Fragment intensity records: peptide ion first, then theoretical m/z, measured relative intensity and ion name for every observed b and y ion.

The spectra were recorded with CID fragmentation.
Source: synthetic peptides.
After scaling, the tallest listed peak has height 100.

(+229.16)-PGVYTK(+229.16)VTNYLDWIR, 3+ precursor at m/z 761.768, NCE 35
474.282 | 39 [y3]
552.845 | 4 [b6++]
589.309 | 4 [y4]
602.379 | 8 [b7++]
646.376 | 4 [b4]
652.903 | 8 [b8++]
702.393 | 6 [y5]
709.924 | 14 [b9++]
747.424 | 8 [b5]
768.940 | 2 [y10++]
791.456 | 8 [b10++]
819.464 | 4 [y11++]
847.998 | 4 [b11++]
865.457 | 10 [y6]
900.996 | 4 [y12++]
905.511 | 100 [b12++]
979.500 | 45 [y7]
998.551 | 12 [b13++]
1055.093 | 14 [b14++]
1080.547 | 6 [y8]
1179.616 | 4 [y9]

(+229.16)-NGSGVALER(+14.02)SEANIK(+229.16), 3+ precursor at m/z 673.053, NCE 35
344.213 | 3 [b1]
376.276 | 15 [y1]
401.235 | 3 [b2]
402.245 | 2 [y5++]
445.761 | 1 [y6++]
488.267 | 4 [b3]
489.360 | 8 [y2]
530.819 | 16 [y7++]
545.288 | 5 [b4]
564.322 | 4 [b9++]
595.341 | 3 [y8++]
603.403 | 8 [y3]
607.838 | 4 [b10++]
644.357 | 14 [b5]
651.883 | 100 [y9++]
687.401 | 5 [y10++]
707.878 | 3 [b12++]
715.394 | 12 [b6]
736.935 | 3 [y11++]
764.899 | 15 [b13++]
803.482 | 5 [y5]
808.962 | 5 [y13++]
821.442 | 9 [b14++]
828.478 | 12 [b7]
837.473 | 18 [y14++]
890.514 | 12 [y6]
957.520 | 17 [b8]
1189.674 | 1 [y8]

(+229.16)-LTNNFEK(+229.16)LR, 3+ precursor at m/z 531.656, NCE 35
175.119 | 20 [y1]
288.203 | 4 [y2]
323.234 | 33 [y3++]
343.254 | 20 [b1]
387.755 | 6 [y4++]
444.302 | 16 [b2]
461.290 | 14 [y5++]
518.311 | 12 [y6++]
558.345 | 24 [b3]
575.333 | 14 [y7++]
625.856 | 31 [y8++]
645.461 | 20 [y3]
653.382 | 100 [b7++]
672.388 | 57 [b4]
709.924 | 92 [b8++]
774.503 | 6 [y4]
819.456 | 6 [b5]
921.572 | 4 [y5]
948.499 | 14 [b6]

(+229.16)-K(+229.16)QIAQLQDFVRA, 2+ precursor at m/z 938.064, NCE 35
345.224 | 4 [y3]
492.293 | 91 [y4]
570.879 | 9 [b6++]
587.428 | 38 [b1]
607.320 | 13 [y5]
634.908 | 15 [b7++]
692.422 | 57 [b8++]
715.487 | 36 [b2]
735.378 | 13 [y6]
765.956 | 40 [b9++]
815.490 | 28 [b10++]
828.571 | 28 [b3]
848.462 | 13 [y7]
893.541 | 81 [b11++]
899.608 | 28 [b4]
976.521 | 9 [y8]
1027.666 | 28 [b5]
1047.558 | 30 [y9]
1140.750 | 17 [b6]
1160.642 | 17 [y10]
1268.809 | 13 [b7]
1288.701 | 26 [y11]
1383.836 | 100 [b8]
1530.904 | 6 [b9]
1629.973 | 6 [b10]

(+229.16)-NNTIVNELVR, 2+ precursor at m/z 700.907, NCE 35
274.187 | 6 [y2]
344.213 | 33 [b1]
387.271 | 44 [y3]
458.256 | 22 [b2]
516.314 | 11 [y4]
559.304 | 44 [b3]
630.357 | 17 [y5]
672.388 | 100 [b4]
729.425 | 39 [y6]
771.456 | 83 [b5]
842.509 | 33 [y7]
885.499 | 28 [b6]
943.557 | 39 [y8]
1014.542 | 100 [b7]
1057.600 | 33 [y9]
1127.626 | 50 [b8]
1226.694 | 50 [b9]

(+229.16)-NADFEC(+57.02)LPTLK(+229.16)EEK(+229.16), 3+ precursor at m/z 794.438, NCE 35
344.213 | 10 [b1]
376.276 | 17 [y1]
415.250 | 7 [b2]
496.313 | 7 [y4++]
505.318 | 11 [y2]
530.277 | 72 [b3]
552.855 | 9 [y5++]
603.379 | 2 [y6++]
634.361 | 16 [y3]
651.905 | 78 [y7++]
677.346 | 9 [b4]
708.447 | 13 [y8++]
806.388 | 17 [b5]
852.984 | 11 [y10++]
874.476 | 26 [b11++]
926.518 | 100 [y11++]
938.998 | 28 [b12++]
966.419 | 17 [b6]
984.032 | 17 [y12++]
991.619 | 15 [y4]
1003.519 | 28 [b13++]
1019.550 | 18 [y13++]
1079.503 | 22 [b7]
1104.703 | 21 [y5]
1205.751 | 3 [y6]
1277.603 | 1 [b9]
1302.803 | 23 [y7]
1390.687 | 2 [b10]
1415.887 | 1 [y8]

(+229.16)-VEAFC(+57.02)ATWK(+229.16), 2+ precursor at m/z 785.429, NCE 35
329.239 | 27 [b1]
376.276 | 62 [y1]
458.281 | 100 [b2]
521.273 | 1 [y6++]
529.318 | 49 [b3]
562.355 | 54 [y2]
621.313 | 1 [y8++]
663.403 | 43 [y3]
676.387 | 54 [b4]
734.440 | 55 [y4]
836.417 | 30 [b5]
894.471 | 80 [y5]
907.455 | 38 [b6]
1008.502 | 40 [b7]
1041.539 | 65 [y6]
1112.576 | 84 [y7]
1194.582 | 16 [b8]
1241.619 | 97 [y8]

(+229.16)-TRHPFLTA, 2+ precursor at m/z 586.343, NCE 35
191.103 | 2 [y2]
304.187 | 4 [y3]
331.218 | 4 [b1]
343.187 | 3 [y6++]
361.219 | 5 [b4++]
421.238 | 33 [y7++]
434.753 | 70 [b5++]
451.255 | 2 [y4]
487.319 | 19 [b2]
491.295 | 100 [b6++]
541.819 | 57 [b7++]
548.308 | 25 [y5]
624.378 | 19 [b3]
685.367 | 6 [y6]
841.468 | 5 [y7]
868.499 | 4 [b5]
981.583 | 6 [b6]

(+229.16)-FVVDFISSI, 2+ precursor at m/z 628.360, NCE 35
219.134 | 19 [y2]
306.166 | 33 [y3]
377.239 | 7 [b1]
419.250 | 7 [y4]
476.307 | 7 [b2]
566.318 | 26 [y5]
575.375 | 37 [b3]
681.345 | 11 [y6]
690.402 | 11 [b4]
780.414 | 4 [y7]
837.471 | 22 [b5]
879.482 | 7 [y8]
950.555 | 100 [b6]
1037.587 | 37 [b7]
1124.619 | 33 [b8]

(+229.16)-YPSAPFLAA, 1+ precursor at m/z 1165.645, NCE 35
393.234 | 22 [b1]
490.286 | 3 [b2]
518.297 | 14 [y5]
577.318 | 21 [b3]
589.334 | 4 [y6]
648.355 | 79 [b4]
745.408 | 2 [b5]
773.419 | 59 [y8]
892.477 | 33 [b6]
1005.561 | 83 [b7]
1076.598 | 100 [b8]

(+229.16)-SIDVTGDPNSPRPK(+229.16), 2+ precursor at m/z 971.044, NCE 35
430.286 | 1 [b2]
473.328 | 2 [y2]
512.809 | 6 [y7++]
545.313 | 11 [b3]
644.382 | 4 [b4]
698.891 | 7 [y11++]
726.482 | 3 [y4]
745.429 | 2 [b5]
756.404 | 1 [y12++]
783.410 | 1 [b13++]
802.451 | 2 [b6]
813.514 | 3 [y5]
917.478 | 100 [b7]
927.557 | 4 [y6]
1024.610 | 67 [y7]
1196.658 | 2 [y9]
1297.706 | 3 [y10]
1396.775 | 10 [y11]
1468.759 | 2 [b12]
1511.802 | 3 [y12]

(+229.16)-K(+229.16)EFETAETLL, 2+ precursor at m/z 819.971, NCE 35
547.318 | 8 [b5++]
582.837 | 15 [b6++]
587.428 | 2 [b1]
647.361 | 59 [y6]
697.882 | 100 [b8++]
716.471 | 3 [b2]
754.424 | 62 [b9++]
863.539 | 1 [b3]
992.582 | 4 [b4]
1093.629 | 2 [b5]
1164.667 | 3 [b6]
1293.709 | 5 [b7]
1394.757 | 1 [b8]

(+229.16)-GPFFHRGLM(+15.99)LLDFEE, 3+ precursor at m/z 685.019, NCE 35
277.103 | 10 [y2]
408.224 | 1 [b5++]
424.171 | 4 [y3]
486.274 | 4 [b6++]
539.198 | 3 [y4]
571.327 | 8 [b8++]
644.845 | 15 [b9++]
652.282 | 3 [y5]
701.387 | 15 [b10++]
757.929 | 54 [b11++]
765.367 | 1 [y6]
815.440 | 100 [b5]
888.977 | 58 [b13++]
953.498 | 51 [b14++]